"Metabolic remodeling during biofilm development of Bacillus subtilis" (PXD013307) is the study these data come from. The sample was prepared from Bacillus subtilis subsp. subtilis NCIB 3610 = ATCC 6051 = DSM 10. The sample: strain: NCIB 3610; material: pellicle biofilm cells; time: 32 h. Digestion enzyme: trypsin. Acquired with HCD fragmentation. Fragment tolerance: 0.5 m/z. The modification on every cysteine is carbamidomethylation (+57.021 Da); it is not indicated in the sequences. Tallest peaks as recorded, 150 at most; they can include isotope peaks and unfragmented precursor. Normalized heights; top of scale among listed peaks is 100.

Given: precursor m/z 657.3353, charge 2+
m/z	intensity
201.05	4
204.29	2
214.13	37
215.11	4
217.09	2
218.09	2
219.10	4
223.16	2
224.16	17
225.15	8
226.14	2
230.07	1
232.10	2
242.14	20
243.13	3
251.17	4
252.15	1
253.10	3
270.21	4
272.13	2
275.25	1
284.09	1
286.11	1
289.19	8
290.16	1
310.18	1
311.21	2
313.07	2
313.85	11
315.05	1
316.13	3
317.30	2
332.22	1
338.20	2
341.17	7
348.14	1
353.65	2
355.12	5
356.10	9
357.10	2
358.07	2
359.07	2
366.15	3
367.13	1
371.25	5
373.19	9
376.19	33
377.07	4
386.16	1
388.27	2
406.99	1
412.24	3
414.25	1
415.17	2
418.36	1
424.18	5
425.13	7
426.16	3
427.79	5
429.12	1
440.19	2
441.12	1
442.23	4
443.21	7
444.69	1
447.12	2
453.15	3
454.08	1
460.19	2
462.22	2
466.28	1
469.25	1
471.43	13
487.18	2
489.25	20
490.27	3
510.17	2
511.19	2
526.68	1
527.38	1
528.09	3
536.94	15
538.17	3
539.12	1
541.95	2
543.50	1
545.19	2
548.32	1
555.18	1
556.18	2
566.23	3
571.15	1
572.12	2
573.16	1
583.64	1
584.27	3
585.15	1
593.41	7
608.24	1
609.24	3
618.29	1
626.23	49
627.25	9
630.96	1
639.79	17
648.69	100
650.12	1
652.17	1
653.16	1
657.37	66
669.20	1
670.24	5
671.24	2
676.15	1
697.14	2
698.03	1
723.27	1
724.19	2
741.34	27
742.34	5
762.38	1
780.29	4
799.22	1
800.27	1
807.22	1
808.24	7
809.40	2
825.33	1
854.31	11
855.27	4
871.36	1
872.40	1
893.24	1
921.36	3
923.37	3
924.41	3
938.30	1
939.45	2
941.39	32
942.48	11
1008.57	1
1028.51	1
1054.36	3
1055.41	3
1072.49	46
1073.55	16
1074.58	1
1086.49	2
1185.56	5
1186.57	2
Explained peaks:
232.10: y_2 +GR
289.19: y_3 +G
376.19: y_4 +S
489.25: y_5 +I
626.23: y_6 +H
313.85: y_6(2+)
741.34: y_7 +D
854.31: y_8 +L
941.39: y_9 +S
471.43: y_9(2+)
1072.49: y_10 +M
536.94: y_10(2+)
1185.56: y_11 +L
242.14: b_2 +QL
373.19: b_3 +M
609.24: y_6-17
923.37: y_9-18
224.16: b_2-18
355.12: b_3-18
356.10: b_3-17
442.23: b_4-18
443.21: b_4-17
556.18: b_5-17
670.24: b_6-18
921.36: b_8-17
214.13: a_2 or y_2-18
648.69: p-18(2+)
357.10: b_3-17 M+1
377.07: y_4 M+1
490.27: y_5 M+1
627.25: y_6 M+1
742.34: y_7 M+1
855.27: y_8 M+1
942.48: y_9 M+1
1073.55: y_10 M+1
1186.57: y_11 M+1
Possible sequences:
1. QLMSLDHISGGR (confidence 99%)
PTMs: none; Monoisotopic mass: 1312.6558 Da; Share of listed intensity explained: 63%; Cleavages seen: 10 of 11; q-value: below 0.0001; Organism: Bacillus subtilis; Order not fixed by the main ion series: G11-R12